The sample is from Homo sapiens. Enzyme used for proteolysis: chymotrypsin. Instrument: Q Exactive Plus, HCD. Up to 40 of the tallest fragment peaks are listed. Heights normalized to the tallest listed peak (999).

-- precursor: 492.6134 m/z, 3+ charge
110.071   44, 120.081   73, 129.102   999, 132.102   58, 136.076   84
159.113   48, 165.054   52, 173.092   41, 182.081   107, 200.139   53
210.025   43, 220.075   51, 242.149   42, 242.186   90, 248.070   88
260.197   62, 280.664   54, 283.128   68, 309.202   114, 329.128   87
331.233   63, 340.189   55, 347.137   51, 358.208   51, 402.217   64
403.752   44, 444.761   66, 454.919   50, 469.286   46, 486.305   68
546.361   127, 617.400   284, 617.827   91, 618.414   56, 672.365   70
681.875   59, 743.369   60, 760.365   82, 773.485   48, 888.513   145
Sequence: LKC[+57.0215]SVN[+0.9840]GVASKAKL, probability 0.99
Modified residues: carbamidomethylation on C3 and deamidation on N6 | Monoisotopic mass: 1474.8177 Da | Precursor mass error: +0.4 ppm | Explained intensity: 41% | Backbone bonds with an ion: 11 of 13 | Protein match: Methylcrotonoyl-CoA carboxylase subunit alpha, mitochondrial (MCCC1, Q96RQ3) | Protein positions: 598-611 | Species: Homo sapiens | Neutral mass: 1474.818 Da | Order not fixed by the main ion series: S4-V5, S10-K11
Peak assignments:
- y1+, 132.102
- b2+, 242.186
- y2+, 260.197
- y6++, 309.202
- int. C[+57.0215]SV-H2O, 329.128
- y3+, 331.233
- int. C[+57.0215]SV, 347.137
- int. ASKA, 358.208
- b3+, 402.217
- y9++, 444.761
- y13+++, 454.919
- y5+, 546.361
- y6+, 617.400
- y12++, 617.827
- y13++, 681.875
- b7+, 760.365
- y8+, 773.485
- y9+, 888.513